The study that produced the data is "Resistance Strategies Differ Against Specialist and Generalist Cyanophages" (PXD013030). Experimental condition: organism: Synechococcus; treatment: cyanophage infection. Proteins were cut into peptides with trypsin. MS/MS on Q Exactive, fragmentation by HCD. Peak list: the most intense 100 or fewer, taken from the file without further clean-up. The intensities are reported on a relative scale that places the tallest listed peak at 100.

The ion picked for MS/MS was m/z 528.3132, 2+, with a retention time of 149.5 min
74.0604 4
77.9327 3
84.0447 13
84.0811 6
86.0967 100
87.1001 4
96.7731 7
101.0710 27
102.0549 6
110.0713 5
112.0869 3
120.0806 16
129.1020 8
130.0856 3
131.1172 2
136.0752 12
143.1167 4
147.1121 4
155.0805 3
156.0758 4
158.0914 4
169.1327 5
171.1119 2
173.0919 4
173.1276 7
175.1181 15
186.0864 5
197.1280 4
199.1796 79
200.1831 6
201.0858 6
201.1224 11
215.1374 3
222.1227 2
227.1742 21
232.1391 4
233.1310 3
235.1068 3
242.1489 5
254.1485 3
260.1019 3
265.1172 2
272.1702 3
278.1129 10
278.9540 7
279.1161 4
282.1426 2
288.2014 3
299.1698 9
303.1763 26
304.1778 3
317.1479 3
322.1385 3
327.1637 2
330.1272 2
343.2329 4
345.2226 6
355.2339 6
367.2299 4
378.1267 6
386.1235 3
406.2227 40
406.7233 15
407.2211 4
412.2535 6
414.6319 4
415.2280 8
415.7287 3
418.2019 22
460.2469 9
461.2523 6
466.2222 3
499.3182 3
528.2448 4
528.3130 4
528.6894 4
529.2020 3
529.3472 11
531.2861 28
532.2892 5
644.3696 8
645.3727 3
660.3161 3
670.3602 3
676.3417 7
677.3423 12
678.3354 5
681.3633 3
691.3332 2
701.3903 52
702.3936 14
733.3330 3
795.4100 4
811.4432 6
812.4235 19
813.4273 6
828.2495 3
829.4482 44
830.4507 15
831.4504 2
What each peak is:
y1: 175.1181
y2: 232.1391
y3: 303.1763
y4: 418.2019
y5: 531.2861
y6: 644.3696
y7: 701.3903
y8: 829.4482
y8(2+): 415.2280
b2: 227.1742
b3: 355.2339
b4: 412.2535
y1-NH3: 158.0914
y8-H2O: 811.4432
y8-NH3: 812.4235
y8-H2O(2+): 406.2227
a2: 199.1796
precursor(2+): 528.3130
int GI-CO: 143.1167
int GI: 171.1119
int QG: 186.0864
int IQ: 242.1489
int IQG: 299.1698
immonium Q-NH3: 84.0447
immonium L/I: 86.0967
immonium Q: 101.0710
immonium R-NH3: 112.0869
immonium L/I+i: 87.1001
a2+i: 200.1831
y3+i: 304.1778
y8-H2O(2+)+i: 406.7233
y8-H2O(2+)+2i: 407.2211
y8(2+)+i: 415.7287
y5+i: 532.2892
y6+i: 645.3727
y7+i: 702.3936
y8-NH3+i: 813.4273
y8+i: 830.4507
y8+2i: 831.4504
Possible peptides:
* LIQGILDAGR, 99%
Mods: none
Monoisotopic mass: 1054.6135 Da
Precursor mass error: -1.6 ppm
Intensity explained: 69%
Bonds covered: 8 of 9
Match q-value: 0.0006
Measured neutral mass: 1054.612 Da